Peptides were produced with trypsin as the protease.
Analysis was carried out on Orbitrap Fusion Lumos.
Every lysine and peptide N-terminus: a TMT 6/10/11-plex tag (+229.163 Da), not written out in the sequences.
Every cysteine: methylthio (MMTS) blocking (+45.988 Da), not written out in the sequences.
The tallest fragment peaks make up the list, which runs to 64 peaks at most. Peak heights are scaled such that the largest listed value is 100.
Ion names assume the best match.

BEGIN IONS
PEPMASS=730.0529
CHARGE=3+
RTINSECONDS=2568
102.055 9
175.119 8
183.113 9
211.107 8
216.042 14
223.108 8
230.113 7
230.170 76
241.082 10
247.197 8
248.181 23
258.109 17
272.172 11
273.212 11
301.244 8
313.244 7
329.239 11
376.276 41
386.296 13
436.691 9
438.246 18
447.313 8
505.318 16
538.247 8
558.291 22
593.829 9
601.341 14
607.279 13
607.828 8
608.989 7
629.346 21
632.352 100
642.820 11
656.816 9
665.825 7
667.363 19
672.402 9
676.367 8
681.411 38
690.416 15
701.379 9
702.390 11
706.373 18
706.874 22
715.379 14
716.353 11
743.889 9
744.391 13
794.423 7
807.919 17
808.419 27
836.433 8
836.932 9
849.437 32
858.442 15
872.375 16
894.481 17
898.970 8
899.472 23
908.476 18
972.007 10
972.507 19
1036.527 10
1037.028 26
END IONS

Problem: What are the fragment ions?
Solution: 102.055: immonium E, 216.042: immonium Y(ph), 230.170: intact tag, 301.244: a(1), 329.239: b(1), 629.346: b(4), 706.373: b(8)-H2O++, 706.874: b(8)-H2O++ iso1, 715.379: b(8)++, 743.889: b(9)++, 744.391: b(9)++ iso1, 807.919: b(10)++, 808.419: b(10)++ iso1, 849.437: b(11)-H2O++, 858.442: b(11)++, 872.375: b(5), 898.970: b(12)-H2O++, 972.007: b(13)++, 972.507: b(13)++ iso1

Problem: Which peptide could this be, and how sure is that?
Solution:
#1 VGNEY(ph)VTKGQTVQQV (firm)

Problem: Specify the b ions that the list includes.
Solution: b1, b4, b5, b8, b9, b10, b11 and b13.